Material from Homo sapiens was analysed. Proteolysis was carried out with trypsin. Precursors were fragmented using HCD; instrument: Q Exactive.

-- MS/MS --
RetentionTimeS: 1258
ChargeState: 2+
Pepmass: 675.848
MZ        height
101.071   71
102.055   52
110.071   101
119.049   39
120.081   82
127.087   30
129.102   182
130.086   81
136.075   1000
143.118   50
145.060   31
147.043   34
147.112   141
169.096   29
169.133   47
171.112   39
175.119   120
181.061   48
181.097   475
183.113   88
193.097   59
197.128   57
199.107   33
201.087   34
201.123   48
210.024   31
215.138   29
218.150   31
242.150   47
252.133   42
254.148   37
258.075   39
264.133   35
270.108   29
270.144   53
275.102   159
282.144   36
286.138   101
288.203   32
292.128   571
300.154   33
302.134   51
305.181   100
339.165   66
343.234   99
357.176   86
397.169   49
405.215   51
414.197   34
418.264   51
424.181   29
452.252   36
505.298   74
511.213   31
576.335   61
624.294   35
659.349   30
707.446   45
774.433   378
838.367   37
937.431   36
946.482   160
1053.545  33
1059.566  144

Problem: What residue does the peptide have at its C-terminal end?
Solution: K, lysine.

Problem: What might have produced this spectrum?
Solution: YQLD(cam)PTASISAK (90%)

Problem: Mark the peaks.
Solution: 101.07: imm. Q, 129.10: y1-H2O, 130.09: y1-NH3, 136.08: imm. Y, 147.11: y1, 171.11: internal PT-CO, 181.10: internal PT-H2O, 199.11: internal PT, 201.12: y2-NH3, 218.15: y2, 242.15: internal QL, 252.13: internal PTA-H2O, 264.13: a2, 270.11: internal D(cam)P, 270.14: internal PTA, 275.10: b2-NH3, 286.14: internal LD(cam), 292.13: b2, 305.18: y3, 357.18: internal PTAS, 405.22: b3, 414.20: internal QLD(cam), 418.26: y4, 505.30: y5, 576.34: y6, 774.43: y8, 946.48: y9, 1059.57: y10

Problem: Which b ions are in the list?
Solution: b2 and b3.

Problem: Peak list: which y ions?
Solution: y1, y2, y3, y4, y5, y6, y8, y9 and y10.

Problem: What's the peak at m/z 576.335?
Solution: The ion at m/z 576.335 is y6, corresponding to the last 6 residues (ASISAK), charge 1+.